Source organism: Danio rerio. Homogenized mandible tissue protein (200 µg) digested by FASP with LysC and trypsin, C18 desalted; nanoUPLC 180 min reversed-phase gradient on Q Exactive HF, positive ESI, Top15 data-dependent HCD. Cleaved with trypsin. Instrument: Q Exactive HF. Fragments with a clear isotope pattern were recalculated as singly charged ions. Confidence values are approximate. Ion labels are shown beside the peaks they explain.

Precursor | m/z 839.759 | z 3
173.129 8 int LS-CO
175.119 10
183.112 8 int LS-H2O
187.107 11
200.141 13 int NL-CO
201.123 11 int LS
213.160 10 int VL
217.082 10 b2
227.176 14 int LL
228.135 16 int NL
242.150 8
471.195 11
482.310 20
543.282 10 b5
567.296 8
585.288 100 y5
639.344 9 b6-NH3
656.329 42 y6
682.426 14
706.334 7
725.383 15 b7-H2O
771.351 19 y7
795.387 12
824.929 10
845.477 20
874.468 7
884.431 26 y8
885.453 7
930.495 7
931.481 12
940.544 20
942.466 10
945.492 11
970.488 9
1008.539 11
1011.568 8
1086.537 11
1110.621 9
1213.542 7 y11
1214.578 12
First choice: SEVNLLSLLSTFDDVLDAPPEDK
Posterior probability: 90%
Modified residues: none | Molecular formula: C111H177N25O41 | Explained intensity: 54% | Cleavages seen: 7 of 22 | Protein match: Superkiller complex protein 2 isoform X1 (skic2, A0AC58HYF7) | Residues: 214-236 | Order not fixed by the main ion series: S1-E2, V3-L5, L6-F12, D13-V15, P19-K23